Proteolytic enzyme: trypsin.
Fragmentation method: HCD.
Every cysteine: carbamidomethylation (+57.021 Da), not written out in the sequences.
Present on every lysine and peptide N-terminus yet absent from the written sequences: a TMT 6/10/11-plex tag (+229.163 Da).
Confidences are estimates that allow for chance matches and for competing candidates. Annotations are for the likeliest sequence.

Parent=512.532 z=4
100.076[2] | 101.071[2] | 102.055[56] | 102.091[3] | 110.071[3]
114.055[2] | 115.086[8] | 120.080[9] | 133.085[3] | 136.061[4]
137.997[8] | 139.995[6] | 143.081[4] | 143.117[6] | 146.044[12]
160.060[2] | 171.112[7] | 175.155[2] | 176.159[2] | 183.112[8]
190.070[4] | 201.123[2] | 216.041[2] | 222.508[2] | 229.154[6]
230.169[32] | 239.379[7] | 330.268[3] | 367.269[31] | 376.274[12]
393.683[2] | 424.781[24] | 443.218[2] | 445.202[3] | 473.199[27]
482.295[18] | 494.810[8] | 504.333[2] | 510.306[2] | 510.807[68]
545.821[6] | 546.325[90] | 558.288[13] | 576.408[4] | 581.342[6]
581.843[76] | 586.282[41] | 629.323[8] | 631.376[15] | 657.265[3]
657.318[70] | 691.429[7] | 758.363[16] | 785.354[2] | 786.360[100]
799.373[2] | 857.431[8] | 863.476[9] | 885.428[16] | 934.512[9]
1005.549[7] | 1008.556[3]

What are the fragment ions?
y1 at 376.274 | y2^2+ at 367.269 | y3^2+ at 424.781 | y4^2+ at 482.295 | y5^2+ at 510.807 | y6^2+ at 546.325 | y7^2+ at 581.843 | y8^2+ at 631.376 | b1 at 473.199 | b2 at 586.282 | b3 at 657.318 | b4 at 786.360 | b5 at 885.428 | a1 at 445.202 | a2 at 558.288 | a3 at 629.323 | a4 at 758.363 | a5 at 857.431 | int(AA-28) at 115.086 | int(AA) at 143.081 | int(VA-28) at 143.117 | int(VA) at 171.112 | imm E at 102.055 | imm Y(ph) at 216.041 | cleaved tag at 230.169

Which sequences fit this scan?
Y[Phospho]LAEVAAGDDKK
Confidence: 99%

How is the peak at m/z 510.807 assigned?
It is y5^2+ at m/z 510.807: the last 5 residues (GDDKK), charge 2+.

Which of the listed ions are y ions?
y1, y2, y3, y4, y5, y6, y7 and y8.